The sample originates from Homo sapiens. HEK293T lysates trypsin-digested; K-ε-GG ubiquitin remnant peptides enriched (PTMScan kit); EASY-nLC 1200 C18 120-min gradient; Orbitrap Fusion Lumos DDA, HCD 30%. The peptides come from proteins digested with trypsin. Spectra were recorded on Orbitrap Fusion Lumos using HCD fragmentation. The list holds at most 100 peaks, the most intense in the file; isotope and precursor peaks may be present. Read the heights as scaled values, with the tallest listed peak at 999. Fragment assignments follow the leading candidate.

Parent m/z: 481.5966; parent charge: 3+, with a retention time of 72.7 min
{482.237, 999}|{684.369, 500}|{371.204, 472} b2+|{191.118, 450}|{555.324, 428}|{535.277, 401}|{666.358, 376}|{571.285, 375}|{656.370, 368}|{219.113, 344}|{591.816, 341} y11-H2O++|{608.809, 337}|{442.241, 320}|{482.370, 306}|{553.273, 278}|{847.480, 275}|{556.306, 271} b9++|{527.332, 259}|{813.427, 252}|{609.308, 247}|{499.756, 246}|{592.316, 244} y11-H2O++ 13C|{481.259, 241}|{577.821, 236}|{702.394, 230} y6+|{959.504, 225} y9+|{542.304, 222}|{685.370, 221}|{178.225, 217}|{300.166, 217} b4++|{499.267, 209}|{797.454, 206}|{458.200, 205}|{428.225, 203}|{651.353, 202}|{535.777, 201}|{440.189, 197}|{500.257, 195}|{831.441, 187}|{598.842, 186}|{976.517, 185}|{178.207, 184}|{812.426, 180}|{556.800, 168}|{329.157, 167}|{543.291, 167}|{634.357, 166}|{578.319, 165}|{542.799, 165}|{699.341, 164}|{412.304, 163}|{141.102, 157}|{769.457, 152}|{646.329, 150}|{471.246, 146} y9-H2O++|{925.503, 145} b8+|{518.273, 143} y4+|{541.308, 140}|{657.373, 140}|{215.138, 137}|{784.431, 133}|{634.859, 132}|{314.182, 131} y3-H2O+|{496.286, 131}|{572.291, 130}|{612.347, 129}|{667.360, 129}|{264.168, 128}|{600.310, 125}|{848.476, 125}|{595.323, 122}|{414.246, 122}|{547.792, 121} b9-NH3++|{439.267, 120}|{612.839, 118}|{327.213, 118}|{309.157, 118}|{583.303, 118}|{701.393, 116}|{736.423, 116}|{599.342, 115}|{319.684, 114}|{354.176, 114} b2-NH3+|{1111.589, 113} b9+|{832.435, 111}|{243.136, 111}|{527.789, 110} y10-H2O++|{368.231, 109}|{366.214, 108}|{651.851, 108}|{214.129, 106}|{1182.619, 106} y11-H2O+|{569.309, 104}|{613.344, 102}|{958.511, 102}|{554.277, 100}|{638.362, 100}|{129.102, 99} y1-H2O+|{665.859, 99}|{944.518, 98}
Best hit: K[GG]QLDAAIAWQGK (prob. 0.95)
Mods: a diglycine remnant of ubiquitin on K1 | Chemical formula: C64H103N19O19 | Calculated monoisotopic mass: 1441.7678 Da | Precursor error: +0.1 ppm | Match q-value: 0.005 | Source protein: Protein misato homolog 1 (MSTO1, Q9BUK6) | Residues: 89-100 | Organism: Homo sapiens | Observed mass: 1441.768 Da | Cleavage: one end was not made by the enzyme